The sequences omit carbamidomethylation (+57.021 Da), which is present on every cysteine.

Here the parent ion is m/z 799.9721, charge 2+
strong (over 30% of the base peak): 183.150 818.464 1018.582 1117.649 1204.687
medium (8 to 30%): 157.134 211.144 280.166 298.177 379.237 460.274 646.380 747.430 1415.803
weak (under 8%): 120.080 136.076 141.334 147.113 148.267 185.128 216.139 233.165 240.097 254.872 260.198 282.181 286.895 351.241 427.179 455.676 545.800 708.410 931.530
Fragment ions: 147.113 y1, 260.198 y2, 460.274 y4, 646.380 y6, 747.430 y7, 818.464 y8, 1018.582 y10, 1117.649 y11, 1204.687 y12, 185.128 b2, 282.181 b3, 157.134 a2, 183.150 LP-CO internal, 211.144 LP internal, 280.166 PLS-H2O internal, 298.177 PLS internal
Match: ALPLSVSLATSVAELK (0.99)
PTMs: none
Chemical formula: C72H127N17O23
Mass error: +0.4 ppm
Intensity explained: 81%
Cleavages seen: 11 of 15
From protein: Splicing factor 3A subunit 1 (LOC113493418, A0A7E5VFX0)
Taxon: Trichoplusia ni
Order not fixed by the main ion series: A1-L2, S7-L8, S11-V12, A13-E14

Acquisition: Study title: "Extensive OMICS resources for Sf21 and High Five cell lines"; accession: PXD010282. The study's record names Spodoptera frugiperda and Trichoplusia ni. Recorded for this sample: strain: High Five; material: cells; extract: tryptic peptides, high pH reversed-phase prefractionated; method: MaxQuant Andromeda peak list, HCD FTMS. The peptides result from digestion with trypsin. Fragments with a clear isotope pattern were recalculated as singly charged ions.